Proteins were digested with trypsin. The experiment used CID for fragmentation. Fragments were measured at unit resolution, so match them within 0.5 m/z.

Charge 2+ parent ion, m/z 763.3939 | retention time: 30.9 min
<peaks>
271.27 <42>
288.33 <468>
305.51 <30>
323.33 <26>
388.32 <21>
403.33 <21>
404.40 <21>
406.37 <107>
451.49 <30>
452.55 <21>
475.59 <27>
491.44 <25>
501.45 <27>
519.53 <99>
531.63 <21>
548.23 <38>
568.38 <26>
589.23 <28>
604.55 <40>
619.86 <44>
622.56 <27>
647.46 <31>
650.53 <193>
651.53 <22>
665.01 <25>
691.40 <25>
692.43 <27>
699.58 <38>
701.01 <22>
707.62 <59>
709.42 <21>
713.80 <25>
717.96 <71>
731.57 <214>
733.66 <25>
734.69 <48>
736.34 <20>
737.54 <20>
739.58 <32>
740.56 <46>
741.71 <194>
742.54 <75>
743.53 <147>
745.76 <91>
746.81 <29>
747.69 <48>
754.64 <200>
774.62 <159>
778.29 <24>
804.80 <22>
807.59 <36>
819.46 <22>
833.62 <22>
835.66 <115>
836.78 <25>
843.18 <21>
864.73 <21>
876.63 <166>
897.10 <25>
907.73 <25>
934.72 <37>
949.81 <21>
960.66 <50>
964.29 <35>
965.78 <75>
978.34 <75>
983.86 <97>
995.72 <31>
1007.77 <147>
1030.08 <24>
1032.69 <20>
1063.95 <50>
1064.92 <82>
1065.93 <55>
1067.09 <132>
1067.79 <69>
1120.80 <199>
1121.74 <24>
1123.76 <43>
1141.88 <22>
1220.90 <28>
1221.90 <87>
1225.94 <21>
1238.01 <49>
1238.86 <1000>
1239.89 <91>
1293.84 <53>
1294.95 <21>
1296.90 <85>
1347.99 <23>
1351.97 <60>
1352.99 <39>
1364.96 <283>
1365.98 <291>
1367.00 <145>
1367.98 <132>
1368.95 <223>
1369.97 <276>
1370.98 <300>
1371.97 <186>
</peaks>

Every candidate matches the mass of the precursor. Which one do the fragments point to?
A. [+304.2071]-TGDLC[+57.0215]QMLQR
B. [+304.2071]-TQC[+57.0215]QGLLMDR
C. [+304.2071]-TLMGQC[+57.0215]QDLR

Final answer: C, [+304.2071]-TLMGQC[+57.0215]QDLR. The b and y ion matches total 6 for A, 4 for B and 17 for C.

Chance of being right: 0.99
Peak identities: 1238.86 is b8 | 288.33 is y2 | 754.64 is precursor-H2O++ | 1120.80 is y9 | 650.53 is b3 | 876.63 is y7 | 1007.77 is y8 | 835.66 is b5 | 406.37 is b1 | 519.53 is b2 | 1239.89 is b8 iso1 | 1351.97 is b9 | 707.62 is b4 | 1123.76 is b7 | 1352.99 is b9 iso1 | 995.72 is b6 | 501.45 is b2-H2O | 622.56 is a3 | 836.78 is b5 iso1 | 491.44 is a2 | 691.40 is y5 | 1121.74 is y9 iso1 | 651.53 is b3 iso1 | 819.46 is y6 | 403.33 is y3 | 531.63 is y4